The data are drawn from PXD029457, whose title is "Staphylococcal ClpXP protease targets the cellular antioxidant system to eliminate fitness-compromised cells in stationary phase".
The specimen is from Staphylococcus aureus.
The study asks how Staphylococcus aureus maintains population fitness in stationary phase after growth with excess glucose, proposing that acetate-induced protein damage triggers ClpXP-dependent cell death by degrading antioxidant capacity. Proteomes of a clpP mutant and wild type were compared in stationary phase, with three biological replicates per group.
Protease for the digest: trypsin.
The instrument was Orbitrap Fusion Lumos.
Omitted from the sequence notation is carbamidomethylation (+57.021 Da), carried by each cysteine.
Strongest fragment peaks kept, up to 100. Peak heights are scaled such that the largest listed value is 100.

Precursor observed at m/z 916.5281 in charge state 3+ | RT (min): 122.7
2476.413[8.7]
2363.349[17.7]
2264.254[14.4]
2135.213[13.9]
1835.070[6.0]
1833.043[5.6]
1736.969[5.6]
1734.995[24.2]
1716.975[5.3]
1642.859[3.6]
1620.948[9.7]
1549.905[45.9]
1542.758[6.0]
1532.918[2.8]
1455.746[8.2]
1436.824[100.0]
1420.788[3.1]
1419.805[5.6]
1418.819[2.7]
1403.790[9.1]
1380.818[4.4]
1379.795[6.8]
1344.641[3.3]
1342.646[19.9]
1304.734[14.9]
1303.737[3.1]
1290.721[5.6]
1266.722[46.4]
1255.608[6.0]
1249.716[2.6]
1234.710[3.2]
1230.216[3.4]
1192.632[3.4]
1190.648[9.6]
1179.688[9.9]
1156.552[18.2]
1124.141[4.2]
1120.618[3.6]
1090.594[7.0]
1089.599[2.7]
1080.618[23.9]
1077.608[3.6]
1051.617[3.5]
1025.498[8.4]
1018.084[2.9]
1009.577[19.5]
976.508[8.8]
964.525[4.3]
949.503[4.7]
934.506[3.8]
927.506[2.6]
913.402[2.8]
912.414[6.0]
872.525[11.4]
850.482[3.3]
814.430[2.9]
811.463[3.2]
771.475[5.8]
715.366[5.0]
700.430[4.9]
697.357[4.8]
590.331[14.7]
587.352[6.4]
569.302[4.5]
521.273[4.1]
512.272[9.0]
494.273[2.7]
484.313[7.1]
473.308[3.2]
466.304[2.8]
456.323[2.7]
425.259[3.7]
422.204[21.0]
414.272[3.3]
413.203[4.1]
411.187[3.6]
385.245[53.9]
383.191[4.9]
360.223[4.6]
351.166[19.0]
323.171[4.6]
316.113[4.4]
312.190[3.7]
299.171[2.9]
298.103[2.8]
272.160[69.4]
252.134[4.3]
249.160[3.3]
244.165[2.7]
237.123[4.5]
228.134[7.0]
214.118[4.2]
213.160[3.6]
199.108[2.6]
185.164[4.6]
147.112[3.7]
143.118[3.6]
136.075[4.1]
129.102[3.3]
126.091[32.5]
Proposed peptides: {"TK(ac)LVETSLVNAIGISVAHTALNLNVK": "probable, 90%"}
Modified residues: acetylation on K2
Monoisotopic mass: 2746.5593 Da
Backbone bonds with an ion: 20 of 25
Protein match: Pyruvate kinase (pyk, Q99TG5)
Organism: Staphylococcus aureus
Stretches of unproven order: T1-K2, T6-V9, N24-V25
Ion assignments:
- y14+, 1436.824
- b2+, 272.160
- b3+, 385.245
- y12+, 1266.722
- y15+, 1549.905
- imm K(ac)-NH3, 126.091
- y17+, 1734.995
- y10+, 1080.618
- y9+, 1009.577
- y23+, 2363.349
- y22+, 2264.254
- y21+, 2135.213
- y8+, 872.525
- y11+, 1179.688
- y16+, 1620.948
- y24+, 2476.413
- b4+, 484.313
- int. LN, 228.134
- y13+, 1379.795
- y5+, 587.352
- y7+, 771.475
- y14-NH3+, 1419.805
- y17-H2O+, 1716.975
- y6+, 700.430
- int. LV-CO, 185.164
- y3+, 360.223
- int. VN, 214.118
- y1+, 147.112
- imm K(ac), 143.118
- int. LV, 213.160
- y24-NH3++, 1230.216
- y1-H2O+, 129.102
- y4+, 473.308
- int. NAI, 299.171
- b4-H2O+, 466.304
- y14-H2O+, 1418.819
- a2+, 244.165